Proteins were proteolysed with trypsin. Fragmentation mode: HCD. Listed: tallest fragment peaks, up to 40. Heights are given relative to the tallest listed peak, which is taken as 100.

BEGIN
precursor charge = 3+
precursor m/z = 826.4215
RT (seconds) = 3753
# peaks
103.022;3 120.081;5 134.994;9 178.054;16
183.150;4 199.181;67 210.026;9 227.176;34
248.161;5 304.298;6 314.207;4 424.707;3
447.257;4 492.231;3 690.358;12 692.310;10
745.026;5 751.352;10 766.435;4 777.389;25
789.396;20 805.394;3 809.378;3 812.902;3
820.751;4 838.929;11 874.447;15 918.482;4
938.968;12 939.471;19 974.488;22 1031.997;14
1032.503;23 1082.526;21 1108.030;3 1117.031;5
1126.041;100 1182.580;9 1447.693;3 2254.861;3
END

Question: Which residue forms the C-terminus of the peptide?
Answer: K, lysine.

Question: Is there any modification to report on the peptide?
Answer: No modifications to list.

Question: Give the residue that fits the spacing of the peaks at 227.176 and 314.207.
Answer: Peak-to-peak difference 87.031; matches serine (S), residue mass 87.032.

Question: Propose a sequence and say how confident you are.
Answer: LLSTDAEAVSTRWEIIAEDETK
Conf.: near certain

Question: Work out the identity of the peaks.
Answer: 199.181 [a2] | 227.176 [b2] | 248.161 [y2] | 314.207 [b3] | 492.231 [y4] | 692.310 [y6] | 789.396 [y13^2] | 805.394 [y7] | 820.751 [precursor-17^3] | 838.929 [y14^2] | 874.447 [y15^2] | 918.482 [y8] | 938.968 [y16^2] | 939.471 [y16^2 iso1] | 974.488 [y17^2] | 1031.997 [y18^2] | 1032.503 [y18^2 iso1] | 1082.526 [y19^2] | 1117.031 [y20-18^2] | 1126.041 [y20^2] | 1182.580 [y21^2]

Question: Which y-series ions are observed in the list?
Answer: y2, y4, y6, y7, y8, y13, y14, y15, y16, y17, y18, y19, y20 and y21.

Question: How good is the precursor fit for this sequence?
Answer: Taking 826.4184 as the calculated m/z, the error equals +3.8 ppm.